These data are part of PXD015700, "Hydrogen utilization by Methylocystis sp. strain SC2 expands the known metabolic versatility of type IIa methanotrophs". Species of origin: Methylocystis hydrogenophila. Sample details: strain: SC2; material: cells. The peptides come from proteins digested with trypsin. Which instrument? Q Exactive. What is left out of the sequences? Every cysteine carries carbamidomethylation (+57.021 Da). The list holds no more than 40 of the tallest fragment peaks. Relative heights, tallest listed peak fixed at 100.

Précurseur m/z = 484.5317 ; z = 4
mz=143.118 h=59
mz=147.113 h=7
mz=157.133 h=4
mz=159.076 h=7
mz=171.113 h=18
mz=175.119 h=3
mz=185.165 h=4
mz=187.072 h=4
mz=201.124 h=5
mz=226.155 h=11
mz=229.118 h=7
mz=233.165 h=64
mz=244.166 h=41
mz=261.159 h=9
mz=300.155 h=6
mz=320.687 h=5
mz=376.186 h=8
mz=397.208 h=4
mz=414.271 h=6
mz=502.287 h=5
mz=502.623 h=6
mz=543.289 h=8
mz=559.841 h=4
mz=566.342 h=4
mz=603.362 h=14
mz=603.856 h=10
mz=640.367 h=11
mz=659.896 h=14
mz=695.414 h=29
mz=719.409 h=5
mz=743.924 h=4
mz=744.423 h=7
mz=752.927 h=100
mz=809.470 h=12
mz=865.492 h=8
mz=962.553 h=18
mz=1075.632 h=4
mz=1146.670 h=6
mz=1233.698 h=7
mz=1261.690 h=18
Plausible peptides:
#1 AVFIDALSRPPKPEGLPK: very high, 99%
Modified residues: none
Formula: C90H147N23O24
Theoretical neutral mass: 1934.0989 Da
Explained intensity: 80%
Cleavages seen: 10 of 17
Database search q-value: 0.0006
Observed mass: 1934.098 Da
Residues the ladder does not order: A1-V2, L7-S8, R9-K12, P13-E14, G15-L16
Explained peaks:
147.113	y1
244.166	y2
414.271	y4
640.367	y6
320.687	y6 2+
559.841	y10 2+
659.896	y12 2+
695.414	y13 2+
752.927	y14 2+
502.287	y14 3+
809.470	y15 2+
171.113	b2
226.155	y2-H2O
743.924	y14-H2O 2+
143.118	a2
159.076	internal DA-CO
187.072	internal DA
201.124	internal LS
229.118	internal ID
233.165	internal FI-CO
261.159	internal FI
300.155	internal IDA
376.186	internal FID
397.208	internal PEGL
502.623	y14 3+ M+1
744.423	y14-H2O 2+ M+1